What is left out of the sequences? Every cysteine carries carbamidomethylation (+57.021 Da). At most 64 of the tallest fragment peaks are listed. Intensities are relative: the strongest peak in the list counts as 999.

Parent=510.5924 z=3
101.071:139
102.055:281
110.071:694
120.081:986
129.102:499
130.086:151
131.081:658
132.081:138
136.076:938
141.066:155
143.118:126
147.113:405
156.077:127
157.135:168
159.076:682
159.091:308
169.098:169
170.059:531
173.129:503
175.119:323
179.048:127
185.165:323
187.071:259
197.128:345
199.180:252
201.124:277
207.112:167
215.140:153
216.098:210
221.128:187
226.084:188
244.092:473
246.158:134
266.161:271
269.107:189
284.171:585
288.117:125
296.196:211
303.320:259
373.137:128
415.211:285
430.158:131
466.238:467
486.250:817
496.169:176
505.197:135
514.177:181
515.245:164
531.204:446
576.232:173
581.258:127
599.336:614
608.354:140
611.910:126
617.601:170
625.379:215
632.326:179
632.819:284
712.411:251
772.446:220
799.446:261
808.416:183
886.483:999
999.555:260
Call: TGENEISSLLAMHK
How sure: 0.99
Error: -0.1 ppm
Intensity explained: 45%
Precursor neutral mass: 1528.755 Da
Residues whose order the peaks leave open: T1-G2, N4-E5
Labelled peaks: immonium E at 102.055, immonium H at 110.071, y1-H2O at 129.102, y1-NH3 at 130.086, a2 at 131.081, b2-H2O at 141.066, y1 at 147.113, b2 at 159.076, y2-H2O at 266.161, y2 at 284.171, b3 at 288.117, int(ENE) at 373.137, y3 at 415.211, int(GENE) at 430.158, y4 at 486.250, b5-NH3 at 514.177, b5 at 531.204, y5 at 599.336, y6 at 712.411, y7 at 799.446, y8 at 886.483, y9 at 999.555

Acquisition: Digestion was done with trypsin. Fragmentation was done with HCD.